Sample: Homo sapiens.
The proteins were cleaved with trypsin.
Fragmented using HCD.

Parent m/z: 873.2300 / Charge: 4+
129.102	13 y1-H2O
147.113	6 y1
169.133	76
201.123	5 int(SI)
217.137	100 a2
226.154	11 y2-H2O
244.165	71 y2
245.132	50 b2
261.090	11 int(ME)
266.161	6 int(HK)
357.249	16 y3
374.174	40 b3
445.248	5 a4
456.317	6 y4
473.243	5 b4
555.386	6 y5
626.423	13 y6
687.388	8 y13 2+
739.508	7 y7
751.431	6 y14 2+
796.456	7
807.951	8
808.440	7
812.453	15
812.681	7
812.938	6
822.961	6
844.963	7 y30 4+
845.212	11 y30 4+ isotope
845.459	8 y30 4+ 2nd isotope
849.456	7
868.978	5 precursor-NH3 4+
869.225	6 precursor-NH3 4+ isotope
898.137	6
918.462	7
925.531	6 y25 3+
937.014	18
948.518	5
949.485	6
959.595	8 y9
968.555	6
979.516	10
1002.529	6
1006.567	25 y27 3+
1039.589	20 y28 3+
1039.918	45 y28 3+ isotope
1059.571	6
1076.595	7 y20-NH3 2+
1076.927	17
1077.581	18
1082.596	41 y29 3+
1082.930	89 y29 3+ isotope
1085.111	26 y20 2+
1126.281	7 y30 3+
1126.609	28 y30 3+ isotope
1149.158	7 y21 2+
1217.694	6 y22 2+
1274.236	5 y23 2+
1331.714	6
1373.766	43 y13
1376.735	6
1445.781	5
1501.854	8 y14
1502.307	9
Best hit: LMEVNENILHKPSILQEKPSTEGYIAVVLPK
Conf.: 0.99
Modifications: none
Formula: C158H261N39O47S
Monoisotopic mass: 3488.8953 Da
Precursor error: -1.3 ppm
Intensity explained: 74%
Cleavages seen: 19 of 30
Neutral mass: 3488.891 Da